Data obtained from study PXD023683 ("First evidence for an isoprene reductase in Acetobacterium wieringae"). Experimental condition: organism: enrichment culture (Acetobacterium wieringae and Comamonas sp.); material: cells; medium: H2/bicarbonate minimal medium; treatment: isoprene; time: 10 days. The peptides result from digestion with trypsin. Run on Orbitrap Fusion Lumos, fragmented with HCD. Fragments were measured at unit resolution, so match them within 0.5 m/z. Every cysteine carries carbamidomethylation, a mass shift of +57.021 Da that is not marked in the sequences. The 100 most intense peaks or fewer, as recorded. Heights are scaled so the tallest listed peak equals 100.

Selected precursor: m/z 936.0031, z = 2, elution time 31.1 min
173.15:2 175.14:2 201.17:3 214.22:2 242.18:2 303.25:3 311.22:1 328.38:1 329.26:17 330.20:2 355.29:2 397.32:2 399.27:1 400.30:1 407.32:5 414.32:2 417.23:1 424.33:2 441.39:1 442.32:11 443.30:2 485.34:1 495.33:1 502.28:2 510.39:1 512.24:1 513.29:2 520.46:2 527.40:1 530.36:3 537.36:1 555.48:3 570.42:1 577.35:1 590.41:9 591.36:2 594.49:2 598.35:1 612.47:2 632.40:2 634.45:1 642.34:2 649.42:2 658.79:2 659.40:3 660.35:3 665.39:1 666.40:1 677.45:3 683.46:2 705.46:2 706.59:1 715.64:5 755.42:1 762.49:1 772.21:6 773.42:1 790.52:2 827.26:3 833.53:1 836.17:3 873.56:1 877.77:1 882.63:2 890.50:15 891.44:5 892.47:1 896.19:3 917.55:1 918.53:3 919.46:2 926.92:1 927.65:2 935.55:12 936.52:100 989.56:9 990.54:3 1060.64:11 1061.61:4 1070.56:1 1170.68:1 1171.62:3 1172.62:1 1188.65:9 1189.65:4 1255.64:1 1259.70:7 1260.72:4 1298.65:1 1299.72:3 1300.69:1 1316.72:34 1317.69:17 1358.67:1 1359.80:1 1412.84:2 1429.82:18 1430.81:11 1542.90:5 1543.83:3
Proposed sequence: SLQILGAQAVGQDGTEKR
Probability: 99%
Also possible: n/a
Modified residues: none
Chemical formula: C78H135N25O28
Precursor error: +0.4 ppm
Matched intensity: 57%
Measured neutral mass: 1869.992 Da
Ions assigned:
- a2, 173.15
- y1, 175.14
- b2, 201.17
- y2, 303.25
- b3-H2O, 311.22
- b3, 329.26
- b4-H2O, 424.33
- b4, 442.32
- b4 iso1, 443.30
- y9(2+), 495.33
- a5, 527.40
- b5-H2O, 537.36
- b5, 555.48
- y5, 590.41
- y5 iso1, 591.36
- b6-H2O, 594.49
- b6, 612.47
- b7-H2O, 665.39
- b7, 683.46
- y6, 705.46
- y6 iso1, 706.59
- y14(2+), 715.64
- y15(2+), 772.21
- y7, 833.53
- y16(2+), 836.17
- y8-NH3, 873.56
- b9, 882.63
- y8, 890.50
- y8 iso1, 891.44
- y9, 989.56
- y9 iso1, 990.54
- y10, 1060.64
- y10 iso1, 1061.61
- y11-H2O, 1170.68
- y11-NH3, 1171.62
- y11-NH3 iso1, 1172.62
- y11, 1188.65
- y11 iso1, 1189.65
- y12, 1259.70
- y12 iso1, 1260.72
- y13-H2O, 1298.65
- y13-NH3, 1299.72
- y13-NH3 iso1, 1300.69
- y13, 1316.72
- y13 iso1, 1317.69
- y14-NH3, 1412.84
- y14, 1429.82
- y14 iso1, 1430.81
- y15, 1542.90
- y15 iso1, 1543.83